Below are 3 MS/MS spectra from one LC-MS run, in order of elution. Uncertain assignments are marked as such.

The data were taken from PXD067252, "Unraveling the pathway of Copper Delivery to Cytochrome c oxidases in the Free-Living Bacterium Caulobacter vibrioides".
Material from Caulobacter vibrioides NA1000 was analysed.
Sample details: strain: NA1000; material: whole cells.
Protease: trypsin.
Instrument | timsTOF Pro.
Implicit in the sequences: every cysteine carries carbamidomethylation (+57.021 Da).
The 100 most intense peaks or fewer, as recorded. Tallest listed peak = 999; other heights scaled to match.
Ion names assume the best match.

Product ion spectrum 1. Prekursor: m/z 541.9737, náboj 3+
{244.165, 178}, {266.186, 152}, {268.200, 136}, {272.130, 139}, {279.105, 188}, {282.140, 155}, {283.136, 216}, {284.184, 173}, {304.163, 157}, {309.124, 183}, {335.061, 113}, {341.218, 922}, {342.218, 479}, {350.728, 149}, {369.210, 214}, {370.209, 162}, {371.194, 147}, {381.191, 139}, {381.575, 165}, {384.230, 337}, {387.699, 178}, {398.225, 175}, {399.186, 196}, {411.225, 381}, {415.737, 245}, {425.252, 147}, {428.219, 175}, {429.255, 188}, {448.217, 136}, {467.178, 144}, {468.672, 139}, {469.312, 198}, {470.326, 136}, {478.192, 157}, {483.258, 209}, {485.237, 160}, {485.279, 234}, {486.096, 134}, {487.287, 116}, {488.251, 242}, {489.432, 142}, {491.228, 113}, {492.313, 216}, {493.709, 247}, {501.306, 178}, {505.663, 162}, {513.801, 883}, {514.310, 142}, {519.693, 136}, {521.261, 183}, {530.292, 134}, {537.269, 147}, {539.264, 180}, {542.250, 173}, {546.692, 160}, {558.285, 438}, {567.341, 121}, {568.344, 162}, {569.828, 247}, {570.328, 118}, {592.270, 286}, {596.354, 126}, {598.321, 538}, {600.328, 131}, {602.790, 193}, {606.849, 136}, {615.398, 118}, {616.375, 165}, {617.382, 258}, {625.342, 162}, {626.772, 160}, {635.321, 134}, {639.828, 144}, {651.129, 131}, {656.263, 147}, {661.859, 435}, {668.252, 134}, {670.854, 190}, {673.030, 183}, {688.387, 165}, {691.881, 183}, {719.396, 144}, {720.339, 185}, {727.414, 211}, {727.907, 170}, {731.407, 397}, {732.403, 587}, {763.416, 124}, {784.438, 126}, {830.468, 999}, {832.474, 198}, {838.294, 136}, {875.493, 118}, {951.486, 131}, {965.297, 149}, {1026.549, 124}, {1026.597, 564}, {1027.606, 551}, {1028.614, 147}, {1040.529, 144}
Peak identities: 244.165 -> y2 +PK | 341.218 -> y3 +P | 469.312 -> y4 +K | 616.375 -> y5 +F | 731.407 -> y6 +D | 830.468 -> y7 +V | 415.737 -> y7^2 | 1026.597 -> y9 +PV | 513.801 -> y9^2 | 670.854 -> y12^2 +EGQ | 727.414 -> y13^2 +L | 598.321 -> b6 | 661.859 -> y12-H2O^2 | 266.186 -> b3-H2O | 875.493 -> b9-H2O | 371.194 -> internal ALEG | 411.225 -> internal PVVD | 488.251 -> internal DFKP | 342.218 -> y3+i | 1027.606 -> y9+i | 1028.614 -> y9+2i
Top hit: VALEGQPVVDFKPPK
Probability: 99%
Modified residues: none
Precursor mass error: -2.4 ppm
Share of listed intensity explained: 37%
From protein: Penicillin-binding protein 1A (pbpY, A0A0H3C958)

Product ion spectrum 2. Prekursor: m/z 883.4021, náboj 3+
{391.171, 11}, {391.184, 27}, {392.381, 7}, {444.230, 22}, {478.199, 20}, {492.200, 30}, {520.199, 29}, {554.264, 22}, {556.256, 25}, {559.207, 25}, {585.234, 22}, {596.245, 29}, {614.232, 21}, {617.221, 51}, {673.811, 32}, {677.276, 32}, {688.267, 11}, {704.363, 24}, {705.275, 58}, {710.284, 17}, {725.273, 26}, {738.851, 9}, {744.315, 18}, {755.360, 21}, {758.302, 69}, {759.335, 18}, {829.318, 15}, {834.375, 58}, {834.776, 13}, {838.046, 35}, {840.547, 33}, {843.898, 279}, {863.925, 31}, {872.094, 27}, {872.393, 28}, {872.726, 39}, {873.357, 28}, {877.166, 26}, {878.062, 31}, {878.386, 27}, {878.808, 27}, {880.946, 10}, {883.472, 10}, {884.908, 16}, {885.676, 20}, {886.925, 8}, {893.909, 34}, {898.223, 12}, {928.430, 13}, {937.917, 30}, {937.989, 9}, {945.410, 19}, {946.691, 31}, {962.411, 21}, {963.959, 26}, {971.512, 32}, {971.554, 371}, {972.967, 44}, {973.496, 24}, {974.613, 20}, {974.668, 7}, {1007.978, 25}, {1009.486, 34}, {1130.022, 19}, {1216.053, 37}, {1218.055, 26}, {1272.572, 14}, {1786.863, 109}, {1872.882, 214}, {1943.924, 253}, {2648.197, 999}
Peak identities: 673.811 -> y11^2 | 843.898 -> y14^2 +PDQ | 1872.882 -> y16 +SV | 1943.924 -> y17 +A | 1007.978 -> y18^2 +A | 834.375 -> y23^3 | 520.199 -> b5 | 705.275 -> b7 +NA | 962.411 -> b10 +ASV | 928.430 -> y16-NH3^2 | 963.959 -> y17-NH3^2 | 617.221 -> b6-NH3 | 688.267 -> b7-NH3 | 758.302 -> b8-H2O | 945.410 -> b10-NH3 | 2648.197 -> prec
Top hit: FAGDENAASVPDQNDLDAMRNEIR
Probability: 60%
Lower-ranked matches: something unlisted - 40%

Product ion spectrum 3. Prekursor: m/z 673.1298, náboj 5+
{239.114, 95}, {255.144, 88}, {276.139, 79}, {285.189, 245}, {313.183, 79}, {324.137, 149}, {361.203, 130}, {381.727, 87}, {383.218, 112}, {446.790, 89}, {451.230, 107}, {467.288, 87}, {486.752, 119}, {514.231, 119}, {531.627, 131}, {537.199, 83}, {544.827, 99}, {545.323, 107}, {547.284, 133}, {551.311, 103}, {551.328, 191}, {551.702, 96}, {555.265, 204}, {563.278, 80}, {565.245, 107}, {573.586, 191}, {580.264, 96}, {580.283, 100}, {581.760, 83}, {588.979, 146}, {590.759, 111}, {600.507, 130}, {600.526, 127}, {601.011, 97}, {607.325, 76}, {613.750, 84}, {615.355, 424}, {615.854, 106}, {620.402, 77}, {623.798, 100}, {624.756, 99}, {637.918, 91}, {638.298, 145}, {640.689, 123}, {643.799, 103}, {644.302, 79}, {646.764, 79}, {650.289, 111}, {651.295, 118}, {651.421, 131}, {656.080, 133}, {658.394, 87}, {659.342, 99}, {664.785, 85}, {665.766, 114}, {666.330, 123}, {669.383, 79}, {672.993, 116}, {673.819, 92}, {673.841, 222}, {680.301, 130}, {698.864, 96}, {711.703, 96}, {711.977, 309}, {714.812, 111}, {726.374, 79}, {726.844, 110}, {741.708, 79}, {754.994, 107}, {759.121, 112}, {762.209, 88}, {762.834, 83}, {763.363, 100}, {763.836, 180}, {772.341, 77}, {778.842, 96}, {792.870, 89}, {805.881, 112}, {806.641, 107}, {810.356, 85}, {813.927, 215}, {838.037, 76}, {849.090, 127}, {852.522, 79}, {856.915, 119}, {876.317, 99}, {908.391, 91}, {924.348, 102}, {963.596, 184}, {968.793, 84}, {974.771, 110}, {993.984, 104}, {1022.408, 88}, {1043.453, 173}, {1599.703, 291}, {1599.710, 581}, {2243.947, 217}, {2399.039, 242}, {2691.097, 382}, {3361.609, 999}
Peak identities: 383.218 -> y3 +HAR | 555.265 -> y5 +GD | 908.391 -> y8 +SHE | 1599.703 -> y15 | 650.289 -> y18^3 +PDH | 2399.039 -> y22 | 838.037 -> y23^3 +L | 313.183 -> b4 | 651.421 -> b7 +KPL | 963.596 -> b10 +QAL | 615.355 -> b12^2 +HE | 607.325 -> b18^3 | 514.231 -> y9-H2O^2 | 714.812 -> y13-NH3^2 | 762.834 -> y14-H2O^2 | 2243.947 -> y21-H2O | 381.727 -> b8-NH3^2 | 3361.609 -> prec | 615.854 -> b12^2+i
Top hit: AAGIKPLQALHEPSPDHGPNTGQHSHEGDHAR
Probability: 90%
Modified residues: none
Precursor mass error: +0.9 ppm
Share of listed intensity explained: 27%
From protein: P-type Zn(2+) transporter (CCNA_02811, A0A0H3CA19)